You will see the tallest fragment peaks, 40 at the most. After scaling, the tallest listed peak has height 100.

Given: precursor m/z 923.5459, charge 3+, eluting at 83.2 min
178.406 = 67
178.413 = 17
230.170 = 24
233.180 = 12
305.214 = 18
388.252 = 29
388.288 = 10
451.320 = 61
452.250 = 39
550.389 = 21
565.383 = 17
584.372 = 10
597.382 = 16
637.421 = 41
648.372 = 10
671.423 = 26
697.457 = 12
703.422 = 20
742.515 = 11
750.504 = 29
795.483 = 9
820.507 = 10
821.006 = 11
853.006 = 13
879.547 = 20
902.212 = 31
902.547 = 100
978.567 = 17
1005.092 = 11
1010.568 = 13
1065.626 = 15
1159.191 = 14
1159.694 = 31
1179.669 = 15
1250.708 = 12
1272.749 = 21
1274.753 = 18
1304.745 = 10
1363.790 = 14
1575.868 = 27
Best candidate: (tmtpro)-M(ox)PVIK(tmtpro)PDIANWELSVK(tmtpro) (confident)
Modified residues: a TMTpro tag on the N-terminus, oxidation on M1, a TMTpro tag on K5 and a TMTpro tag on K16
Molecular formula: C109[13C]21H213N23[15N]6O33S
Theoretical neutral mass: 2767.6128 Da
Share of listed intensity explained: 53%
Bond coverage: 12 of 15
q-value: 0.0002
Protein: Propionyl-CoA carboxylase alpha chain, mitochondrial (PCCA, P05165)
Taxon: Homo sapiens
Stretches of unproven order: P2-V3, I4-K5, P6-D7
Annotated peaks: 451.320 y1, 637.421 y3, 452.250 b1, 902.212 precursor-CH4SO+++, 1159.694 y15++ M+1, 750.504 y4, 1575.868 y11, 550.389 y2, 703.422 b7++, 879.547 y5, 305.214 whole tag, 597.382 b5++, 1179.669 y7, 1065.626 y6, 1159.191 y15++, 1363.790 y9, 1250.708 y8, 697.457 b4-CH4SO, 742.515 int. PVIK(tmtpro), 584.372 b3-CH4SO, 648.372 b3, 795.483 b9++

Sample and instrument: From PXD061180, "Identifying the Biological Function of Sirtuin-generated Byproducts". Organism(s): Homo sapiens. Sample conditions: strain: HCT116; material: cell lysate; extract: soluble fraction after 48-58 °C heat gradient; multiplexed treatments: water control, O-acetyl-ADP-ribose, ADP-ribose, nicotinamide, NAD, AMP (1 mM each). The protease used was trypsin. Fragmentation was carried out by HCD, with Orbitrap Fusion Lumos as the instrument.